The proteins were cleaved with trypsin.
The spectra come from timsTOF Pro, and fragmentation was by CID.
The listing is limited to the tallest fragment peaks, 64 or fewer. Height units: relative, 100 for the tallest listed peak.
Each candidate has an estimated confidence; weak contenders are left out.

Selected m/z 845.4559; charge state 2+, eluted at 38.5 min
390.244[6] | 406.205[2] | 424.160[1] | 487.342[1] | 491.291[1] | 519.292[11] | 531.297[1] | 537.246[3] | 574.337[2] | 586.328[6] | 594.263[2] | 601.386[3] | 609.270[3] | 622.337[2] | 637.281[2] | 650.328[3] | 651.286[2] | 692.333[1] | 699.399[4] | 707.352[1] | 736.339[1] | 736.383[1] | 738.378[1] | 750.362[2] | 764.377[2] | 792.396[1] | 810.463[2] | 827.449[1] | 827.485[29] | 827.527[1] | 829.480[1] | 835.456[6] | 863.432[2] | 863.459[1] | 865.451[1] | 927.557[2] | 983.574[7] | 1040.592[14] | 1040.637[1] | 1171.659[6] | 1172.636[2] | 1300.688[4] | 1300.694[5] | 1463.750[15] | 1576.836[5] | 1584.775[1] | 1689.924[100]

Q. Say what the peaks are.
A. 487.34 (y4) | 601.39 (y5 +N) | 827.49 (y7 +PE) | 983.57 (y9 +GV) | 1040.59 (y10 +G) | 586.33 (y11++ +M) | 1300.69 (y12 +E) | 1463.75 (y13 +Y) | 1576.84 (y14 +L) | 390.24 (b3 +ILY) | 519.29 (b4 +E) | 650.33 (b5 +M) | 707.35 (b6 +G) | 764.38 (b7 +G) | 810.46 (y7-NH3) | 491.29 (a4) | 622.34 (a5) | 736.38 (a7) | 1689.92 (p) | 406.21 (int LYE) | 424.16 (int YEM) | 537.25 (int LYEM)

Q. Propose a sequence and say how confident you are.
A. ILYEMGGVPENIARK (prob. 99%)

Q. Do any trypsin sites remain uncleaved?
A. The missed-cleavage count is 1, with no cut after R14.

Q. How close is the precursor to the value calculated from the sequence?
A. The m/z should be 845.4533 in theory, so the error is +3.1 ppm.

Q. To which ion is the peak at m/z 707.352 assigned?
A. m/z 707.352 is labelled b6, which refers to the first 6 residues (ILYEMG), charge 1+.